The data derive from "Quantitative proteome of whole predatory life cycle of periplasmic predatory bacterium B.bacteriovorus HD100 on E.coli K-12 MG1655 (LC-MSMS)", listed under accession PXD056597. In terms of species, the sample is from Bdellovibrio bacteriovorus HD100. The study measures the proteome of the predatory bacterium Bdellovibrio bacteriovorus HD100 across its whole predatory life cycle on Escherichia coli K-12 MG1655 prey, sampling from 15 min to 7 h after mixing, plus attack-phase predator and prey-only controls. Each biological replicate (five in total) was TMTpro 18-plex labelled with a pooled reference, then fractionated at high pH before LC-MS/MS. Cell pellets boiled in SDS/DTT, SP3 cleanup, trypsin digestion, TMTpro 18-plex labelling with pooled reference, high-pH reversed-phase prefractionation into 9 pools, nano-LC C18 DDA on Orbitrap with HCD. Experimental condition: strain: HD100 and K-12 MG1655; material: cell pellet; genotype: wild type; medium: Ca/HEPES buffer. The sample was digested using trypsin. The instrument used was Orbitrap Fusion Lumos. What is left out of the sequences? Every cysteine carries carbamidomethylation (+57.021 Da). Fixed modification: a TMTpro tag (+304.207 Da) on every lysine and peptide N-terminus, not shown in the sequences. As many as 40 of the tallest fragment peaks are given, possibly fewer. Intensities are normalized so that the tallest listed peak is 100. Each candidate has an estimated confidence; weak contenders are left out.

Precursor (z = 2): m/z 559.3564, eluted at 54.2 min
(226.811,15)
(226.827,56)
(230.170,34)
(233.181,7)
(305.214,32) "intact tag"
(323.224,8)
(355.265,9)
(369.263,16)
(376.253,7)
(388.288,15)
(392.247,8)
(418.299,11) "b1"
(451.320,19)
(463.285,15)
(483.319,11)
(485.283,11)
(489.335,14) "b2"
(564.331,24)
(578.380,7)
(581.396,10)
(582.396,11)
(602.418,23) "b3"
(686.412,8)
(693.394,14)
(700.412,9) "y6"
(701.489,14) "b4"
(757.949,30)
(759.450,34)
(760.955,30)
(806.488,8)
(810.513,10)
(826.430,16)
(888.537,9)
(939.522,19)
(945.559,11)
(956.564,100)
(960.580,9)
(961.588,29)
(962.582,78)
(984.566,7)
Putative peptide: LAIVQNR
Conf.: highly likely
PTMs: only the fixed ones; Chemical formula: C43[13C]7H89N13[15N]2O13; Monoisotopic mass: 1116.6940 Da; Precursor error: +3.8 ppm; Matched intensity: 13%; Cleavages seen: 4 of 6; Source protein: Lipoprotein (Bd2382, Q6MKK6); Precursor neutral mass: 1116.698 Da; Residues whose order the peaks leave open: Q5-R7